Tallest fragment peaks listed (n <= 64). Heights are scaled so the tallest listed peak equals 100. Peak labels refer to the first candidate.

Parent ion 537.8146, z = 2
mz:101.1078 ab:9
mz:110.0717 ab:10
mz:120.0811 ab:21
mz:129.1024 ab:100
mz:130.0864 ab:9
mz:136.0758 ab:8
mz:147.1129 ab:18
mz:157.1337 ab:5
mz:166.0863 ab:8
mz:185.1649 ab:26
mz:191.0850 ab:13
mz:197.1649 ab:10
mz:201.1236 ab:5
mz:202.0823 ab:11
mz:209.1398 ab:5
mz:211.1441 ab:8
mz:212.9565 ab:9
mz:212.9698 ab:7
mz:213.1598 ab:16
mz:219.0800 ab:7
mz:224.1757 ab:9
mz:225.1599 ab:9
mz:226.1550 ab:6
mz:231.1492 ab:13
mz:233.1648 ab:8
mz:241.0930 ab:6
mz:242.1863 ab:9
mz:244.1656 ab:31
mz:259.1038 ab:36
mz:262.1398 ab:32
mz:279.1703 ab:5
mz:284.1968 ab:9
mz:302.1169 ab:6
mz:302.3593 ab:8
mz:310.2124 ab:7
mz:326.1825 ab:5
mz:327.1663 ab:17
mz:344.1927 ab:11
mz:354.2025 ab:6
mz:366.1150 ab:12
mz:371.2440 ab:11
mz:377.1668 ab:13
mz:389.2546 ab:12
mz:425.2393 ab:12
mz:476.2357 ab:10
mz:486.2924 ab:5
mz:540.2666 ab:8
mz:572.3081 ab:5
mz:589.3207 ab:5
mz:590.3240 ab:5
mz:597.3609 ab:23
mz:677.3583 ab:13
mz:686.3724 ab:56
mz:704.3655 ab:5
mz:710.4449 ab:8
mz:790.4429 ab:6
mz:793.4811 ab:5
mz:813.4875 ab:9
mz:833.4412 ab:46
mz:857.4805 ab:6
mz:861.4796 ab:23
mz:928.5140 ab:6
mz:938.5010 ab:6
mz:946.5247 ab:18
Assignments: {"y1 +K": 147.11, "y2 +D": 262.14, "y3 +D": 377.17, "y4 +V": 476.24, "y5 +L": 589.32, "y6 +P": 686.37, "y7 +F": 833.44, "y8 +L": 946.52, "b2 +KL": 242.19, "b3 +F": 389.25, "b7": 813.49, "b8 +D": 928.51, "y1-H2O": 129.10, "y1-NH3": 130.09, "b2-H2O": 224.18, "b2-NH3": 225.16, "b3-H2O": 371.24, "a1": 101.11, "int PLV": 310.21, "int PLVD": 425.24, "int PLVDD": 540.27, "imm(F)": 120.08}
Proposed peptides:
#1 KLFPLVDDK [confident, 99%]
Molecular formula: C51H83N11O14 | Monoisotopic mass: 1073.6121 Da | Bonds covered: 8 of 8 | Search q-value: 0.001 | Observed mass: 1073.615 Da

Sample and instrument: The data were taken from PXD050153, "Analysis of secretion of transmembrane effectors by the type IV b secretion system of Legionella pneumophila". Taxonomy: Legionella pneumophila. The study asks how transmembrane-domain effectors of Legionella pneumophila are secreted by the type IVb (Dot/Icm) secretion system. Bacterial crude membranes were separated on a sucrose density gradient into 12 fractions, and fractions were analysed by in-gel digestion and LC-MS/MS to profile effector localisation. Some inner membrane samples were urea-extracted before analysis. Proteins were cut into peptides with trypsin. MS2 spectra: HCD, acquired on Q Exactive.